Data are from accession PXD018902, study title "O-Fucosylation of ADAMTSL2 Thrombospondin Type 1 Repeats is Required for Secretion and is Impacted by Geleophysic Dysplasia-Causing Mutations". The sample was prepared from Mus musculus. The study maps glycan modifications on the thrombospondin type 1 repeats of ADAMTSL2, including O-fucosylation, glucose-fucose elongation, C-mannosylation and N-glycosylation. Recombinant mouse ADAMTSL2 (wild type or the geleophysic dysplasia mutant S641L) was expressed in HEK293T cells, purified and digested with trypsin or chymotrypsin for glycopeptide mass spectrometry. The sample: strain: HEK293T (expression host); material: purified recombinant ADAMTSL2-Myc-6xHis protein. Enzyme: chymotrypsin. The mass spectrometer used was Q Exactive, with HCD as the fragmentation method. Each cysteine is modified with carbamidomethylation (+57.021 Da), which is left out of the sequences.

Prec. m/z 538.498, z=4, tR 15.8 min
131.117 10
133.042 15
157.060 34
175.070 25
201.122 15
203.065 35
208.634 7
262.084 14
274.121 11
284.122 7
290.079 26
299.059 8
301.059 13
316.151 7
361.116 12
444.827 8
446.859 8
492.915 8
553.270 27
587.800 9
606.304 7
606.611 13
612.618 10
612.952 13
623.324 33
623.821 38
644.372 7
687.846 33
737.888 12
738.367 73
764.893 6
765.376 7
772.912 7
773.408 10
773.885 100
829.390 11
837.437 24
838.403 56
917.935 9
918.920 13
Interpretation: SDLCEATEAVRPEERKTC (90%)
Calculated monoisotopic mass: 2149.9732 Da | Share of listed intensity explained: 68% | Backbone bonds with an ion: 8 of 17 | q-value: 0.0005 | Protein: ADAMTS-like protein 2 (Adamtsl2, Q7TSK7) | Protein's organism: Mus musculus | Specificity: one end was not made by the enzyme
Peak assignments:
ion	m/z
y13^2+	773.89
y12^2+	738.37
y14^2+	838.40
y10^2+ 13C	623.82
b2	203.07
y10^2+	623.32
y11^2+	687.85
CE internal	290.08
a2	175.07
Imm-C(cam)	133.04
y2-H2O	262.08
y15^3+ 13C	612.95
CEA internal	361.12
LC internal	274.12
y14-H2O^2+	829.39
y15^3+	612.62
y9^2+	587.80
b3	316.15
y13-NH3^2+	765.38
y13-H2O^2+	764.89